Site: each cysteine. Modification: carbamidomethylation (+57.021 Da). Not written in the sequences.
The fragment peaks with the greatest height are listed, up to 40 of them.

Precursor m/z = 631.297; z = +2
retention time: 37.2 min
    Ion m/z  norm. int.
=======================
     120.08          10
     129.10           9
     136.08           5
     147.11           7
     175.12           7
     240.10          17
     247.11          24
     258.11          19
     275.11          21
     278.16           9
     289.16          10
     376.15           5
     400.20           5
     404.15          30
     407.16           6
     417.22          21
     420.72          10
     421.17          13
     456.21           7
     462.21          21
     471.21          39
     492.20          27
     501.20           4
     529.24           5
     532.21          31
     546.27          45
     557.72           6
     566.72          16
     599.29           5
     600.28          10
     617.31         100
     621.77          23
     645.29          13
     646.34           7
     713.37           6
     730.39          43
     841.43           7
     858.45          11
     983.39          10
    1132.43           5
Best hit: (-17.03)-QYEQLAEQNR
Conf.: high
Next best: nothing close
Molecular formula: C53H80N16O20; Monoisotopic mass: 1260.5735 Da; Matched intensity: 69%; Protein: Keratin, type I cytoskeletal 10 (KRT10, P13645); Protein positions: 324-333; Residues the ladder does not order: Q1-Y2
Peak assignments: 175.12: y1 +R; 289.16: y2 +N; 417.22: y3 +Q; 546.27: y4 +E; 617.31: y5 +A; 730.39: y6 +L; 858.45: y7 +Q; 275.11: b2 +(-17.03)-QY; 404.15: b3 +E; 532.21: b4 +Q; 645.29: b5 +L; 400.20: y3-17; 529.24: y4-17; 599.29: y5-18; 600.28: y5-17; 713.37: y6-17; 841.43: y7-17; 420.72: y7-18^2+; 247.11: a2; 376.15: a3; 240.10: internal-EQ-18; 258.11: internal-EQ; 421.17: internal-YEQ; 136.08: imm Y

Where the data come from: Derived from Homo sapiens. Fragmentation: HCD.